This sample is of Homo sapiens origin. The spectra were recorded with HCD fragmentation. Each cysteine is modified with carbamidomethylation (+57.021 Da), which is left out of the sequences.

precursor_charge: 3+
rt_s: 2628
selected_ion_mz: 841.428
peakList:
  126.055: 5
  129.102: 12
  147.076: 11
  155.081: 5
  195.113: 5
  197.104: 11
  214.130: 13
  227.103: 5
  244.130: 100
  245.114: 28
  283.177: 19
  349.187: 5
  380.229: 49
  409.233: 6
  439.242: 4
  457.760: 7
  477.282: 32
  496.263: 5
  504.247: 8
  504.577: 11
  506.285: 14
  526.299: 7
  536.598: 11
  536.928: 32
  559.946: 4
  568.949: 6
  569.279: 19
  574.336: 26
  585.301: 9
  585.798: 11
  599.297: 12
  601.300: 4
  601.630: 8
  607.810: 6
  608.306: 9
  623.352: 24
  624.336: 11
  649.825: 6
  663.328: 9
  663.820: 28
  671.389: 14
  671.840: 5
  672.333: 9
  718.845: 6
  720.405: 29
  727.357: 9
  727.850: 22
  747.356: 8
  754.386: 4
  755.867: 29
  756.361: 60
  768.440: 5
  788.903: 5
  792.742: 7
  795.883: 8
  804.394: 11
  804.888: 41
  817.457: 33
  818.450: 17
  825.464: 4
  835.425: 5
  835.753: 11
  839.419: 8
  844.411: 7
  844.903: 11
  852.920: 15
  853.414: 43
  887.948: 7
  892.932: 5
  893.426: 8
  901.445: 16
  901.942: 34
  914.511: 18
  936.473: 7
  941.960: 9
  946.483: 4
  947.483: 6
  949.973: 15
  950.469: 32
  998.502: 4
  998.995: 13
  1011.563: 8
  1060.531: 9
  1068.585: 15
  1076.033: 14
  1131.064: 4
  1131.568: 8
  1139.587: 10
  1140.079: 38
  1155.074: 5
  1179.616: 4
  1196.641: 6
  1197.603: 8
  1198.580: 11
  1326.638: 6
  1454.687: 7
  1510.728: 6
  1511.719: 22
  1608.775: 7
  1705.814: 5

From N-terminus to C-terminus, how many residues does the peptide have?
Peptide length = 25 residues.

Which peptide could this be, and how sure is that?
GRPQGPPQQGGHQ(deam)QGPPPPPPGKPQ
Match confidence: very high

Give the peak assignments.
y2 = 244.130 | b15++ = 756.361 | PPGK internal = 380.229 | b17++ = 853.414 | b16++ = 804.888 | b23++ = 1140.079 | b18++ = 901.942 | y8 = 817.457 | PPPGK internal = 477.282 | b19++ = 950.469 | y7 = 720.405 | b13++ = 663.820 | PPPPGK internal = 574.336 | y6 = 623.352 | b15 = 1511.719 | b14++ = 727.850 | PGK internal = 283.177 | y9 = 914.511 | y17++ = 852.920 | y11 = 1068.585 | y10++ = 506.285 | b22++ = 1076.033 | b2 = 214.130 | b20++ = 998.995 | b12++ = 599.297 | y1 = 147.076 | parent-NH3+++ = 835.753 | b2-NH3 = 197.104 | b17-NH3++ = 844.903 | b11 = 1060.531 | b19-NH3++ = 941.960 | b23-NH3++ = 1131.568 | y10 = 1011.563 | b16-H2O++ = 795.883 | b18-NH3++ = 893.426 | b15-H2O++ = 747.356 | y9++ = 457.760 | b16 = 1608.775 | y5 = 526.299 | b17-H2O++ = 844.411 | b14 = 1454.687 | b13 = 1326.638 | y12 = 1196.641 | b14-H2O++ = 718.845 | y8++ = 409.233 | b18-H2O++ = 892.932 | parent-H2O+++ = 835.425 | GP internal = 155.081 | y2-NH3 = 227.103 | PP internal = 195.113 | y23++ = 1155.074 | GPPP internal = 349.187 | b5 = 496.263 | b17 = 1705.814 | y16++ = 788.903 | b4 = 439.242 | b23-H2O++ = 1131.064 | y12-NH3 = 1179.616 | b9 = 946.483